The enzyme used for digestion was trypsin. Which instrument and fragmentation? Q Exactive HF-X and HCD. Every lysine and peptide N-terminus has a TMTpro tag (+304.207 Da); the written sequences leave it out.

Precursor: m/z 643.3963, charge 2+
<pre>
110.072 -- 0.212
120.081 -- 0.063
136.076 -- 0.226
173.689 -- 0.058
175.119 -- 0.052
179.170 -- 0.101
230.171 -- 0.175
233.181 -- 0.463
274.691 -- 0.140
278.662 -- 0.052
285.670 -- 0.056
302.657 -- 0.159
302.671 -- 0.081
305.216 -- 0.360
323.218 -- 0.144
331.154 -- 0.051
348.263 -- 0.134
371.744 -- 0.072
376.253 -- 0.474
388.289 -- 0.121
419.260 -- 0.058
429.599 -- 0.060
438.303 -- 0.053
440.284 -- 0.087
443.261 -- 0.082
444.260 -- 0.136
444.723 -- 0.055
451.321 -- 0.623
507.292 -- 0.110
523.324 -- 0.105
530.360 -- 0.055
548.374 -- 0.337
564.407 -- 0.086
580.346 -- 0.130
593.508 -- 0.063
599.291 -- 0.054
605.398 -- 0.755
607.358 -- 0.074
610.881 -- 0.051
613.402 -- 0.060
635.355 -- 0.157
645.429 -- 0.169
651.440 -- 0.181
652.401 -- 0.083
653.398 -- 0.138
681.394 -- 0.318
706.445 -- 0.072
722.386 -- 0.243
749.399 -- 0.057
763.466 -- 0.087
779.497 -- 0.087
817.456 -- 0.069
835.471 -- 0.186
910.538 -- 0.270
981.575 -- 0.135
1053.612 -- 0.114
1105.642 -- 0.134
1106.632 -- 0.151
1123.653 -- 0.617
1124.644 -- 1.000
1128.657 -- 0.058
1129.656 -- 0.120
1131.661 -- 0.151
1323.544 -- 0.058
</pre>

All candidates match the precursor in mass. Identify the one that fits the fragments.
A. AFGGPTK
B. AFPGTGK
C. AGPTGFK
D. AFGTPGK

Option: D; peptide: AFGTPGK.

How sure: 0.98
Peak labels:
120.08	F immonium
305.22	intact tag
348.26	a1
376.25	b1
451.32	y1
523.32	b2
580.35	b3
605.40	y3
653.40	a4
681.39	b4
706.45	y4
763.47	y5
817.46	b6-H2O
835.47	b6
910.54	y6